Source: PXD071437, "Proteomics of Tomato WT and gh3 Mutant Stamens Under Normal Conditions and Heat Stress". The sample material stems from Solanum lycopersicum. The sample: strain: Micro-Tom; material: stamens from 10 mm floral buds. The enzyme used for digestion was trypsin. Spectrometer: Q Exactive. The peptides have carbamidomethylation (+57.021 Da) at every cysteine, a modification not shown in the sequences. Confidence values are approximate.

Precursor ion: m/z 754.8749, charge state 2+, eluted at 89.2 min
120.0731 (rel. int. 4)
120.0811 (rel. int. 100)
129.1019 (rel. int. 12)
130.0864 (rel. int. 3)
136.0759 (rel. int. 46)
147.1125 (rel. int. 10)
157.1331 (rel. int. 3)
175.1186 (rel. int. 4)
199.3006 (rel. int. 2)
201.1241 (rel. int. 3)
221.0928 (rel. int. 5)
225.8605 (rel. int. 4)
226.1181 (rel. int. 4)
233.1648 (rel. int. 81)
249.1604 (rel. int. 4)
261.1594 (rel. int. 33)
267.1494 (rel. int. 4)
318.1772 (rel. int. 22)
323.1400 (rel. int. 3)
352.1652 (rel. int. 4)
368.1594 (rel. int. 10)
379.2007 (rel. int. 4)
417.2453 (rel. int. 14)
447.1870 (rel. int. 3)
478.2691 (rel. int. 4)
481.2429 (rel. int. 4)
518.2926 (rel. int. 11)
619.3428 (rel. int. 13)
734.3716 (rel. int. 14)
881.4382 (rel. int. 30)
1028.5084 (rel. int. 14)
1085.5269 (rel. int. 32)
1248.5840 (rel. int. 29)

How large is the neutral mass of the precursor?
With 1.00728 as the proton mass, (m/z − 1.00728) × 2 = 1507.735 Da.

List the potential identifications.
  FLYGFFDTTVGNK - 0.99

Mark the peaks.
| m/z | ion |
|---|---|
| 120.0811 | imm. F |
| 233.1648 | a2 |
| 136.0759 | imm. Y |
| 261.1594 | b2 |
| 1085.5269 | y10 |
| 881.4382 | y8 |
| 1248.5840 | b11 |
| 318.1772 | y3 |
| 417.2453 | y4 |
| 1028.5084 | y9 |
| 734.3716 | y7 |
| 619.3428 | y6 |
| 129.1019 | y1-18 |
| 518.2926 | y5 |
| 368.1594 | internal-YGF |
| 147.1125 | y1 |
| 221.0928 | internal-YG |
| 481.2429 | b4 |
| 352.1652 | internal-GFF |
| 201.1241 | internal-TV |
| 130.0864 | y1-17 |

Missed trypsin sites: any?
There are none.

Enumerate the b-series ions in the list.
b2, b4 and b11.

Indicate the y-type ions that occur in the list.
y1, y3, y4, y5, y6, y7, y8, y9 and y10.

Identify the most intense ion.
m/z 120.0811 corresponds to imm. F, i.e. the immonium ion of phenylalanine.